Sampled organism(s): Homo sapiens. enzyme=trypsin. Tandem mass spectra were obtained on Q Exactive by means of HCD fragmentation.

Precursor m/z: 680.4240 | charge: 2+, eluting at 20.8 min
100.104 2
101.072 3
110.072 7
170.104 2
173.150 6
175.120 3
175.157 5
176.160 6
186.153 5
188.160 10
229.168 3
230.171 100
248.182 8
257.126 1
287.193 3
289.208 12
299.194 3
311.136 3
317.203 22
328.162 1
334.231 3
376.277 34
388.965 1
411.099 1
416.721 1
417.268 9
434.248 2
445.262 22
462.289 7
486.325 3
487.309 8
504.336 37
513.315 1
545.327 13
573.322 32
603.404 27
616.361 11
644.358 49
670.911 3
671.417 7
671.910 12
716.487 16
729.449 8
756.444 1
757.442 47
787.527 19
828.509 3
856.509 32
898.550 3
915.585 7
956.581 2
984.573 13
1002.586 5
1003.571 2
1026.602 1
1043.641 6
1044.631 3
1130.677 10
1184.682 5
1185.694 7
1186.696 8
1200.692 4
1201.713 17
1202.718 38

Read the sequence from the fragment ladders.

The neutral mass calculated from the precursor m/z 680.4240 and charge 2+ is 1358.833 Da.

y-ion series, C-terminus onward, starting at 19.018 (water plus a proton):
y1 376.277: +357.259 = K(+229.16)
y2 504.336: +128.059 = Q
y3 603.404: +99.068 = V
y4 716.487: +113.083 = L/I
y5 787.527: +71.040 = A
y6 915.585: +128.058 = Q
y7 1043.641: +128.056 = Q
From the last y ion up to MH+: 316.20 = S with the terminal +229.16

From the N-terminus, the b series, with one proton (1.007) as its origin:
b1 317.203: +316.196 = S with the terminal +229.16
b2 445.262: +128.059 = Q
b3 573.322: +128.060 = Q
b4 644.358: +71.036 = A
b5 757.442: +113.084 = L/I
b6 856.509: +99.067 = V
b7 984.573: +128.064 = Q
The last b ion falls 357.26 short of MH+ minus water, which corresponds to K(+229.16)

Peptide match [TMT6plex]-SQQALVQK[TMT6plex]; calc. mass 1358.829 Da. The ladders do not distinguish L from I.

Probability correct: 0.99
Interpreted peaks:
cleaved tag: 230.171
b4: 644.358
b5: 757.442
y2: 504.336
y1: 376.277
b3: 573.322
b6: 856.509
y3: 603.404
b1: 317.203
b2: 445.262
y5: 787.527
y4: 716.487
a3: 545.327
b7: 984.573
precursor-NH3(2+): 671.910
a1: 289.208
a4: 616.361
a2: 417.268
a5: 729.449
y2-NH3: 487.309
y6: 915.585
precursor-H2O(2+): 671.417
y7: 1043.641
y2-H2O: 486.325
imm. Q: 101.072
y6-NH3: 898.550
a7: 956.581
internal QQ: 257.126
internal QQA: 328.162